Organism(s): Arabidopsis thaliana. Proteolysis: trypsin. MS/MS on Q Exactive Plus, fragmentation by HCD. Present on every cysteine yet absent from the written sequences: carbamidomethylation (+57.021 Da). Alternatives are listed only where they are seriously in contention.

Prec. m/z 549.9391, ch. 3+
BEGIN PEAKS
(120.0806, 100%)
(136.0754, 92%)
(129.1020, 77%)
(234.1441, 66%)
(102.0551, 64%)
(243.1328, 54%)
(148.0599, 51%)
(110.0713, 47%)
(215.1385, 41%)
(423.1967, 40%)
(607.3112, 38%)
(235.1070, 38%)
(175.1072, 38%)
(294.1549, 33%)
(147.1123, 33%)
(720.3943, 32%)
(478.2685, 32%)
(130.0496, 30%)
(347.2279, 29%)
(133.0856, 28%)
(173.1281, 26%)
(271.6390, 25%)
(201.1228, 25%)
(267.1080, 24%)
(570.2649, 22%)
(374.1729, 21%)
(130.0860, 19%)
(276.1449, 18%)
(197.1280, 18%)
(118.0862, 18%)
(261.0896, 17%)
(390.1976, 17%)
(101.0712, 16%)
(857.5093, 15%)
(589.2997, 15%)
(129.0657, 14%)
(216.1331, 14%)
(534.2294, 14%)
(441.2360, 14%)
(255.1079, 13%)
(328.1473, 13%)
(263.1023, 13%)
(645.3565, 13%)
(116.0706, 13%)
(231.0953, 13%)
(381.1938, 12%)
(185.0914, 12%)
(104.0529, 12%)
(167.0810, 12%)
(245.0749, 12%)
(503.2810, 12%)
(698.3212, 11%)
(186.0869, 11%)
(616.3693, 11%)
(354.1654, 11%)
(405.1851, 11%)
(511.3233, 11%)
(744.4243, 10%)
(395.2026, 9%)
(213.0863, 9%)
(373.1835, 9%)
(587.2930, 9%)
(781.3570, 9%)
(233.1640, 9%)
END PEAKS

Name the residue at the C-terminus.
Lysine, K.

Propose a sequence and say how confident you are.
- GVHEFQTEIEMLSK: 99%

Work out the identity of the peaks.
immonium Q 101.0712
immonium E 102.0551
immonium M 104.0529
immonium H 110.0713
immonium F 120.0806
a2 129.1020
y1-NH3 130.0860
y1 147.1123
internal-LS-CO 173.1281
internal-LS 201.1228
internal-TE-H2O 213.0863
internal-EI-CO 215.1385
y2-H2O 216.1331
internal-TE 231.0953
y2 234.1441
internal-EI 243.1328
internal-EM 261.0896
internal-HE 267.1080
b3-H2O 276.1449
b3 294.1549
y3 347.2279
internal-IEM 374.1729
a4 395.2026
b4-H2O 405.1851
b4 423.1967
y4 478.2685
b5 570.2649
y5-H2O 589.2997
y5 607.3112
b6 698.3212
y6 720.3943
b7-H2O 781.3570

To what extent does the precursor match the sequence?
The calculated value is m/z 549.9397, and the resulting error is -1.2 ppm.

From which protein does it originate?
Receptor-like protein kinase FERONIA (FER, Q9SCZ4), residues 574 to 587 (not unique: other genes encoding it, 4).

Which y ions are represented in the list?
y1, y2, y3, y4, y5 and y6.